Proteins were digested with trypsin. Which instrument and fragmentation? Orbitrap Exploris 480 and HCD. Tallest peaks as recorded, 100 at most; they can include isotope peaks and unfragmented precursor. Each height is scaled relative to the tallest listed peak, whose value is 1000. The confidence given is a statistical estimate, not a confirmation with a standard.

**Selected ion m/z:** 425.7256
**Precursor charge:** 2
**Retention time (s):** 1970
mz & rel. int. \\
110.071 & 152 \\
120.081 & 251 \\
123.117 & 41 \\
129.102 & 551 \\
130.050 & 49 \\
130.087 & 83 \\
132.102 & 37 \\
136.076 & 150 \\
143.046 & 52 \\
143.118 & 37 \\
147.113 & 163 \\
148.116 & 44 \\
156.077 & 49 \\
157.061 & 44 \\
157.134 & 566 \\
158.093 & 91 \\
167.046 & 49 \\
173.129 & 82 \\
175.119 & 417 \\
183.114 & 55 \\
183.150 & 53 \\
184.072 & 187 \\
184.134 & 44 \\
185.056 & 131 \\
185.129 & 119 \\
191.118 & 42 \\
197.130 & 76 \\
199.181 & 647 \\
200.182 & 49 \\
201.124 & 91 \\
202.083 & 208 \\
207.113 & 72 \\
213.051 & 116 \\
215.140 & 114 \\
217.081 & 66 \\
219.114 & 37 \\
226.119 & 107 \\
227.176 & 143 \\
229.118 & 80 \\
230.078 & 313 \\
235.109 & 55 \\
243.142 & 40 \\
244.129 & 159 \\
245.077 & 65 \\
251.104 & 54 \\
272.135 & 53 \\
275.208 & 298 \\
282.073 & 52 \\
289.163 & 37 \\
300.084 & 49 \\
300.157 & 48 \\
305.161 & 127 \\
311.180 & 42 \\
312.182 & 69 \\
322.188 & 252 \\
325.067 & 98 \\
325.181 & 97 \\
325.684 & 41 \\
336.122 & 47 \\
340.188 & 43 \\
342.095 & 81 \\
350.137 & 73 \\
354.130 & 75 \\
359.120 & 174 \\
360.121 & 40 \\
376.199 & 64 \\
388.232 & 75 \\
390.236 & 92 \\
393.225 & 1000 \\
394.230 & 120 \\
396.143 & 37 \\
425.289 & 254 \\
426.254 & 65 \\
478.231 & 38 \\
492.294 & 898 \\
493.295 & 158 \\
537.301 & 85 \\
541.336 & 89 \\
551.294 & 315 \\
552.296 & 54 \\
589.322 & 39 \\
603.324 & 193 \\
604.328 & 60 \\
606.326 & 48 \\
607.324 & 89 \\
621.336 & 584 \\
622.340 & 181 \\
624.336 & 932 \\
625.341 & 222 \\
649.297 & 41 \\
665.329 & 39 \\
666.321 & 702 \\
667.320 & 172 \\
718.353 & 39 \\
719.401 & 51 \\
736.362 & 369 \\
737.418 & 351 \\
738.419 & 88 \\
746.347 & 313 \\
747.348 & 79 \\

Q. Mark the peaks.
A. y1 (175.119), y2 (289.163), y3 (388.232), y4 (551.294), y5 (666.321), b2 (185.129), b3 (300.157), y1-NH3 (158.093), y2-NH3 (272.135), y5-NH3 (649.297), a2 (157.134), Imm-Y (136.076), y4 iso1 (552.296), y5 iso1 (667.320)

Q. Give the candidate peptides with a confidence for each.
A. ALDYVNR (confident)

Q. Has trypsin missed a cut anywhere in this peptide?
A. No missed sites.

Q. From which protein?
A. Glutathione S-transferase LANCL1 (lancl1, Q90ZL2), residues 90 to 96.